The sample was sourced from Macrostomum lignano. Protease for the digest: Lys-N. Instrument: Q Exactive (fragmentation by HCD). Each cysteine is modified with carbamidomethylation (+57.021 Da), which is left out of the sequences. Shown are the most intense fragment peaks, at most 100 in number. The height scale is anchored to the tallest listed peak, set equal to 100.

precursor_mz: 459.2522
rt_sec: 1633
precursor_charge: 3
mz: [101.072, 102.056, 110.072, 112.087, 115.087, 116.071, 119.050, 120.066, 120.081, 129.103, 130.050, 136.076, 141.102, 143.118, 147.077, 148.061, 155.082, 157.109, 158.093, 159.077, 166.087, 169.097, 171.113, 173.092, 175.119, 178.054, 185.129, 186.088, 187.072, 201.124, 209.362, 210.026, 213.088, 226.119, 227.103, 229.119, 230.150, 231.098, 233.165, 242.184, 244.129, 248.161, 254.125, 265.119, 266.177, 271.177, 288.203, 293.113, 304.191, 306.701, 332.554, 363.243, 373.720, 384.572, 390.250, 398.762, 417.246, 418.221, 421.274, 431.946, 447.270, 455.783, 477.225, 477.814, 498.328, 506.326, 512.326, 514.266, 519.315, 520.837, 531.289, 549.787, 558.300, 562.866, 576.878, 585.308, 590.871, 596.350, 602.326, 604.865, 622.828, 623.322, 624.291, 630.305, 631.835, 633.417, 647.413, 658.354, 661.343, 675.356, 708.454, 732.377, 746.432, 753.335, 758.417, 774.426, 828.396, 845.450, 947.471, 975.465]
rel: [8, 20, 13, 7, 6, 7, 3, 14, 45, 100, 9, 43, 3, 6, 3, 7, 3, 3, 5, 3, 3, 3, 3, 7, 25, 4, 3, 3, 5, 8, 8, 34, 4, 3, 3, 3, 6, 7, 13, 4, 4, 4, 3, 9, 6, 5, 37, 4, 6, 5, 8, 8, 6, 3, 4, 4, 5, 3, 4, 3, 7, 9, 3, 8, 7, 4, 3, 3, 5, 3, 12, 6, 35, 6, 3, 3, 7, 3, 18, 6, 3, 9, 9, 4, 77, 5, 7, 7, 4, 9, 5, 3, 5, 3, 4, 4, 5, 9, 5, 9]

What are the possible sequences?
IFNRSGVANEIR
Chance of being right: 99%

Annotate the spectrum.
  102.056 Imm-E
  112.087 Imm-R-NH3
  120.081 Imm-F
  157.109 y1-H2O
  158.093 y1-NH3
  175.119 y1
  226.119 int. SGV-H2O
  233.165 a2
  244.129 int. SGV
  271.177 y2-NH3
  288.203 y2
  417.246 y3
  418.221 int. FNR
  514.266 y4-NH3
  531.289 y4
  549.787 y10-NH3^2
  558.300 y10^2
  602.326 y5
  622.828 y11-H2O^2
  623.322 y11-NH3^2
  631.835 y11^2
  675.356 b6
  746.432 a7
  758.417 y7
  774.426 b7